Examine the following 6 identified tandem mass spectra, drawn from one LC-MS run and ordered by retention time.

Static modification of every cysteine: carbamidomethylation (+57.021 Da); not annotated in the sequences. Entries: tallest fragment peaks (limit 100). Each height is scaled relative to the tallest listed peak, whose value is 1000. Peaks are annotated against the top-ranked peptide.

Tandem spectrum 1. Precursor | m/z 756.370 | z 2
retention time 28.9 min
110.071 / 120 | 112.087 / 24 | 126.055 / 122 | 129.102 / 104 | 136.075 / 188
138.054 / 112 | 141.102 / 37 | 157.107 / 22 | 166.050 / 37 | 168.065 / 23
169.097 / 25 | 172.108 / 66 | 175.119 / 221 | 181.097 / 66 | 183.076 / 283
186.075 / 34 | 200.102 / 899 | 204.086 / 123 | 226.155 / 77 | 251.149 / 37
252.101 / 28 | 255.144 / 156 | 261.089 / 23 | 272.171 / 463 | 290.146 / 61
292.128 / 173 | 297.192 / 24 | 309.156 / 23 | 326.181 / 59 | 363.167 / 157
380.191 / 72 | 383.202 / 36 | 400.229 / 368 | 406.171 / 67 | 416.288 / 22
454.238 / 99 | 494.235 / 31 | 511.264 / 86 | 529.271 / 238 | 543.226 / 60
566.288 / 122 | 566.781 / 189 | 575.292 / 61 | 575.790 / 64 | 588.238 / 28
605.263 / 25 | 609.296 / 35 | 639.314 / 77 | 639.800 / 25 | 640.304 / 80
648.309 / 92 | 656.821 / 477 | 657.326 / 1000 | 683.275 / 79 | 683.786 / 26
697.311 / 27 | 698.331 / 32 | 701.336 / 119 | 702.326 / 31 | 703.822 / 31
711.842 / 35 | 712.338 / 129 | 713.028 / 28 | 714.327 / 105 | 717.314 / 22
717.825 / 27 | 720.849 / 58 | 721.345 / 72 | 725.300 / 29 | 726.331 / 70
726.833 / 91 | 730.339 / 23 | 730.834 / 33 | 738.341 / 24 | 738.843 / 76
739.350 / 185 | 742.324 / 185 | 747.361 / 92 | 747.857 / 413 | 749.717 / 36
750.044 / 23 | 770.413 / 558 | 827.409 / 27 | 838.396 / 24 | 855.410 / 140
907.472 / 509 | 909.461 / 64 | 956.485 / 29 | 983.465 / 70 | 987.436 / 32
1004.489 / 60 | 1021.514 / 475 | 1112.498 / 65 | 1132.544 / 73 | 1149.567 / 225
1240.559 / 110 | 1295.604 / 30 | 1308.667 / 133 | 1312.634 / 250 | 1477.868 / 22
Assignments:
  175.119 y1
  272.171 y2
  400.229 y3
  529.271 y4
  657.326 y5
  770.413 y6
  907.472 y7
  454.238 y7^2
  1021.514 y8
  511.264 y8^2
  1149.567 y9
  575.292 y9^2
  1312.634 y10
  656.821 y10^2
  720.849 y11^2
  200.102 b2
  363.167 b3
  605.263 b5
  742.324 b6
  855.410 b7
  983.465 b8
  1112.498 b9
  1240.559 b10
  157.107 y1-H2O
  255.144 y2-NH3
  383.202 y3-NH3
  639.314 y5-H2O
  640.304 y5-NH3
  1004.489 y8-NH3
  1132.544 y9-NH3
  566.288 y9-H2O^2
  566.781 y9-NH3^2
  1295.604 y10-NH3
  648.309 y10-NH3^2
  711.842 y11-H2O^2
  712.338 y11-NH3^2
  183.076 b2-NH3
  588.238 b5-NH3
  725.300 b6-NH3
  172.108 a2
  714.327 a6
  827.409 a7
  747.361 p-H2O^2
  747.857 p-NH3^2
  251.149 HL internal
  292.128 QY internal
  406.171 YQN internal
  543.226 YQNH internal
  110.071 imm H
  112.087 imm R-NH3
  136.075 imm Y
  575.790 y9^2 iso1
  721.345 y11^2 iso1
Peptide candidates:
1. AQYQNHLQEQPR (confidence 99%)
Calculated mass: 1510.7277 Da; Measured neutral mass: 1510.725 Da

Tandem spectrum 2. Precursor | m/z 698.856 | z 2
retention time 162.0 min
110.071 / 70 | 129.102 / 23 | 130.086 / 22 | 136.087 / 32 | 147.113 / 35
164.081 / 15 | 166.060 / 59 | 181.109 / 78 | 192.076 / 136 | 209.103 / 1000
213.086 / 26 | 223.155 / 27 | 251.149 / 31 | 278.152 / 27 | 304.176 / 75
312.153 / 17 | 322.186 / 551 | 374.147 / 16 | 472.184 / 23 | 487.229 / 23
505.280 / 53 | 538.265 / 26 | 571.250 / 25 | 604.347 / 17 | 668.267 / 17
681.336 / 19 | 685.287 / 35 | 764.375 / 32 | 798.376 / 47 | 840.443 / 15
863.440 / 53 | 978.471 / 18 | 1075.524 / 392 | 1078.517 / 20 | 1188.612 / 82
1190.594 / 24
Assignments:
  147.113 y1
  278.152 y2
  505.280 y4
  604.347 y5
  764.375 y6
  863.440 y7
  978.471 y8
  1075.524 y9
  538.265 y9^2
  1188.612 y10
  209.103 b2
  322.186 b3
  129.102 y1-H2O
  130.086 y1-NH3
  304.176 b3-H2O
  181.109 a2
  213.086 PD internal
  223.155 HL-CO internal
  251.149 HL internal
  312.153 PDV internal
  374.147 CVN internal
  472.184 PDVC internal
  487.229 CVNL internal
  571.250 PDVCV internal
  110.071 imm H
Peptide candidates:
1. AHLPDVCVNLMK (confidence 99%)
Calculated mass: 1395.7003 Da; Measured neutral mass: 1395.697 Da

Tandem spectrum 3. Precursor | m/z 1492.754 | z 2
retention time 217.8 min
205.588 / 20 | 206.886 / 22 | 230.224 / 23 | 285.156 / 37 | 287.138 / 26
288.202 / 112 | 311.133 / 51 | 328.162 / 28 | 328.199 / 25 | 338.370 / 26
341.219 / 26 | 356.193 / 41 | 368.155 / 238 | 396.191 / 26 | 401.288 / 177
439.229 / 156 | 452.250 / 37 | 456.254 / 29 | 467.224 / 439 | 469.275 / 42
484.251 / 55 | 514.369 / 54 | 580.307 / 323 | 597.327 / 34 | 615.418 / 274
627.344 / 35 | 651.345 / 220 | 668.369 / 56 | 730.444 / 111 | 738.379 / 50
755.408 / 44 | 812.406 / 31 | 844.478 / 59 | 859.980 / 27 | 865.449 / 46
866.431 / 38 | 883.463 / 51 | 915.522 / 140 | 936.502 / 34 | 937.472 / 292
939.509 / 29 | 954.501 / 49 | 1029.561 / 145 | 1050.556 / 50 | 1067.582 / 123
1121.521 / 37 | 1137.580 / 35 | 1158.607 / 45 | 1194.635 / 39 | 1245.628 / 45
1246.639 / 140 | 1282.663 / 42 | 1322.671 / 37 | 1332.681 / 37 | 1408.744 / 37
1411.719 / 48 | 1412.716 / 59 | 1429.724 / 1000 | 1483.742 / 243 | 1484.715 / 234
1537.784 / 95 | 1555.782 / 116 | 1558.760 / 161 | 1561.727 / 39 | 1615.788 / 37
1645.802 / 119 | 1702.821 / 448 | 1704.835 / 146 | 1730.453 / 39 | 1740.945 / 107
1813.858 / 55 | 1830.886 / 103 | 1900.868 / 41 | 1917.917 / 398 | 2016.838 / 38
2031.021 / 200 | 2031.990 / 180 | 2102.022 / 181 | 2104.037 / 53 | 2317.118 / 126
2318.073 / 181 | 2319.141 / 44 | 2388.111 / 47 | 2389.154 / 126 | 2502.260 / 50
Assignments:
  288.202 y2
  401.288 y3
  514.369 y4
  615.418 y5
  730.444 y6
  844.478 y7
  915.522 y8
  1029.561 y9
  1158.607 y10
  1245.628 y11
  1332.681 y12
  1429.724 y13
  1558.760 y14
  1645.802 y15
  1702.821 y16
  1830.886 y17
  1917.917 y18
  2031.021 y19
  2102.022 y20
  2317.118 y22
  328.162 b3
  484.251 b5
  597.327 b6
  668.369 b7
  755.408 b8
  883.463 b9
  954.501 b10
  1067.582 b11
  1282.663 b13
  1555.782 b16
  1411.719 y13-H2O
  1412.716 y13-NH3
  1813.858 y17-NH3
  1900.868 y18-NH3
  311.133 b3-NH3
  368.155 b4-NH3
  467.224 b5-NH3
  580.307 b6-NH3
  651.345 b7-NH3
  738.379 b8-NH3
  865.449 b9-H2O
  866.431 b9-NH3
  936.502 b10-H2O
  937.472 b10-NH3
  1050.556 b11-NH3
  1137.580 b12-NH3
  1322.671 b14-NH3
  1537.784 b16-H2O
  456.254 a5
  1483.742 p-H2O^2
  285.156 QGV internal
  341.219 GVLA internal
  356.193 AQGV internal
Peptide candidates:
1. QAQGVLASQALSQGSEPSSENANDTIILR (confidence 99%)
Calculated mass: 2983.4847 Da; Measured neutral mass: 2983.493 Da

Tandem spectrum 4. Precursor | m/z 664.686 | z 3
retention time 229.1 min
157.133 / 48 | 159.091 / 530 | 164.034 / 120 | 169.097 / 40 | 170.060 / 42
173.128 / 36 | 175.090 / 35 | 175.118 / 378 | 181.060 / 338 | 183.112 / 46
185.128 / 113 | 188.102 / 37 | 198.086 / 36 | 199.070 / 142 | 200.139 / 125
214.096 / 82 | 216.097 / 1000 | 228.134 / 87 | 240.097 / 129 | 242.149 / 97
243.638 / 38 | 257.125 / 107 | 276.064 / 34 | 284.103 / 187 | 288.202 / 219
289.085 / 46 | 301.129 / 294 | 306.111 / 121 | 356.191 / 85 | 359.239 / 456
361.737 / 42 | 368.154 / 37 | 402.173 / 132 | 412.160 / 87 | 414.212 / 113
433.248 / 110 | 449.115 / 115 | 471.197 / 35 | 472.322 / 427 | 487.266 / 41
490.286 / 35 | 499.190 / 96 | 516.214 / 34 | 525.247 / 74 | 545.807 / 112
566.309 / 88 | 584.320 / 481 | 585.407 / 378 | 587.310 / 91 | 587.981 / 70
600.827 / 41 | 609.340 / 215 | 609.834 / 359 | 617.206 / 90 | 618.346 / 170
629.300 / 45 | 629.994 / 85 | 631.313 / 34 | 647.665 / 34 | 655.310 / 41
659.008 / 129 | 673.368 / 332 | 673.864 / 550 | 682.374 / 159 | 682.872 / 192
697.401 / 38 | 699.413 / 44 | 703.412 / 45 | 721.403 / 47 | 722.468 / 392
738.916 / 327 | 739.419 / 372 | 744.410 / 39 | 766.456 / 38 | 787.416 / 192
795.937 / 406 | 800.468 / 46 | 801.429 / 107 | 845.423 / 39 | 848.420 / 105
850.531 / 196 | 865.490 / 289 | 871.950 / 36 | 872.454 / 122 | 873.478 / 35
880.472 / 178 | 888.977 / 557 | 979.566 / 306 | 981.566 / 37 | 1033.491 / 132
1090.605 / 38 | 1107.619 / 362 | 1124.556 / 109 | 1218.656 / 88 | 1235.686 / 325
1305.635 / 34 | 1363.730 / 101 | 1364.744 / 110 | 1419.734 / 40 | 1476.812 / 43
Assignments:
  175.118 y1
  288.202 y2
  359.239 y3
  472.322 y4
  585.407 y5
  722.468 y6
  361.737 y6^2
  850.531 y7
  979.566 y8
  490.286 y8^2
  1107.619 y9
  1235.686 y10
  618.346 y10^2
  1363.730 y11
  682.374 y11^2
  1476.812 y12
  738.916 y12^2
  795.937 y13^2
  888.977 y14^2
  216.097 b2
  402.173 b3
  516.214 b4
  629.300 b5
  1090.605 y9-NH3
  545.807 y9-NH3^2
  1218.656 y10-NH3
  609.340 y10-H2O^2
  609.834 y10-NH3^2
  673.368 y11-H2O^2
  673.864 y11-NH3^2
  787.416 y13-NH3^2
  198.086 b2-H2O
  199.070 b2-NH3
  499.190 b4-NH3
  188.102 a2
  659.008 p-NH3^3
  157.133 LA-CO internal
  185.128 LA internal
  200.139 NL-CO internal
  228.134 NL internal
  242.149 LQ internal
  257.125 QQ internal
  301.129 WN internal
  356.191 NLQ internal
  414.212 WNL internal
  159.091 imm W
  682.872 y11^2 iso1
  739.419 y12^2 iso1
  1364.744 y11 iso1
Peptide candidates:
1. SQWNLQQQEQHLLALR (confidence 99%)
Calculated mass: 1991.0337 Da; Measured neutral mass: 1991.036 Da

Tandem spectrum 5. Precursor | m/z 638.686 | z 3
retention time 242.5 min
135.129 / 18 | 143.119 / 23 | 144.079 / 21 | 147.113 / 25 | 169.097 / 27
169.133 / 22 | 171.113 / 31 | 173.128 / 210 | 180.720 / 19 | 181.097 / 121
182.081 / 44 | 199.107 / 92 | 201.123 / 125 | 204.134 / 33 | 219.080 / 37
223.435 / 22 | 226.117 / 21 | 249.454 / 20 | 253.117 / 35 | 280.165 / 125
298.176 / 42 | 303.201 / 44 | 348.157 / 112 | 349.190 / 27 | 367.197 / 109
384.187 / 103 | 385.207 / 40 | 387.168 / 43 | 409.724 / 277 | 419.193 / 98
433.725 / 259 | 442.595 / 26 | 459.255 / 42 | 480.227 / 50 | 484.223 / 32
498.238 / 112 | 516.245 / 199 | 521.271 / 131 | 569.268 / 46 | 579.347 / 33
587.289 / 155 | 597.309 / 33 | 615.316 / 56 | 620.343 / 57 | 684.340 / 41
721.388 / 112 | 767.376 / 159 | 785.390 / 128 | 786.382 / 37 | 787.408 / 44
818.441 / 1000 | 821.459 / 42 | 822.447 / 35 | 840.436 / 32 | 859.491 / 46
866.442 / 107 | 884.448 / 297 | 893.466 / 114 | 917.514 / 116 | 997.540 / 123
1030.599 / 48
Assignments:
  147.113 y1
  204.134 y2
  303.201 y3
  521.271 y5
  620.343 y6
  721.388 y7
  818.441 y8
  409.724 y8^2
  917.514 y9
  459.255 y9^2
  1030.599 y10
  201.123 b2
  348.157 b3
  419.193 b4
  516.245 b5
  587.289 b6
  684.340 b7
  785.390 b8
  884.448 b9
  997.540 b10
  498.238 b5-H2O
  569.268 b6-H2O
  767.376 b8-H2O
  866.442 b9-H2O
  173.128 a2
  169.097 AP internal
  171.113 PT-CO internal
  181.097 PT-H2O internal
  199.107 PT internal
  219.080 M(ox)A internal
  280.165 PTV-H2O internal
  298.176 PTV internal
  367.197 PAPT internal
  385.207 PTVS internal
  387.168 M(ox)APA internal
  579.347 PAPTVL internal
  615.316 PTVSMV internal
Peptide candidates:
1. SIM(ox)APAPTVLVPTVSMVGK (confidence 99%)
Calculated mass: 1913.0366 Da; Measured neutral mass: 1913.036 Da

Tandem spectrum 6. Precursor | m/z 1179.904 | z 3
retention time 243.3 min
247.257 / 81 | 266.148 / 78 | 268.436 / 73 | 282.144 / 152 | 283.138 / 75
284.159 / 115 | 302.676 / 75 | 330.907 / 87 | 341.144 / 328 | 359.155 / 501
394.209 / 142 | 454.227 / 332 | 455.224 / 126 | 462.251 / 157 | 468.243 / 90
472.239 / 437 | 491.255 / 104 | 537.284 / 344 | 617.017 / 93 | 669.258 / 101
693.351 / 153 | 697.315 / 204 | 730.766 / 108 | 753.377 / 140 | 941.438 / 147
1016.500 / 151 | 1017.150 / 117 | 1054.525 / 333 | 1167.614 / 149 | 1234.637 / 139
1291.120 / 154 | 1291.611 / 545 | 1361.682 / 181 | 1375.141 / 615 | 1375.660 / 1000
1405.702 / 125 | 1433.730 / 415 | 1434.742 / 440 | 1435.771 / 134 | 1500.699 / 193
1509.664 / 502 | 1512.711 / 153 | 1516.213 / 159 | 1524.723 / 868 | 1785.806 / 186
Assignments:
  537.284 y4
  697.315 y5
  941.438 y7
  1500.699 y12
  1785.806 y15
  1291.120 y23^2
  1375.141 y25^2
  1524.723 y28^2
  1054.525 b11
  1516.213 y28-NH3^2
  359.155 b4-H2O
  472.239 b5-H2O
  266.148 PAP internal
  394.209 PAPQ internal
  468.243 PTTPA internal
  491.255 PAPQP internal
Peptide candidates:
1. STSTLPTTPAPQPPTSSTPSTPFSDLLMCPQHR (confidence 90%)
Calculated mass: 3536.6916 Da; Measured neutral mass: 3536.690 Da

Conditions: The sample is from Homo sapiens. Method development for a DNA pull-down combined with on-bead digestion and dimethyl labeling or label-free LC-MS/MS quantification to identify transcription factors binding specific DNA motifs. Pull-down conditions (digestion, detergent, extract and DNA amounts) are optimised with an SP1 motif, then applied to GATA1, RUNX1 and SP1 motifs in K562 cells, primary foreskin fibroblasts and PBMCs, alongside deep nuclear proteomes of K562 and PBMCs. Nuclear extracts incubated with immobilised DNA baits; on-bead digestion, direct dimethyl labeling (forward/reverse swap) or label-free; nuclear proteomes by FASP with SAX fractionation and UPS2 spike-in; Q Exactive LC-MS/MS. The sample: strain: K562; treatment: none (nuclear proteome); extract: nuclear extract, FASP digest; method: label-free, SAX fractionation; fraction: SAX pH 11. Fragmented by HCD.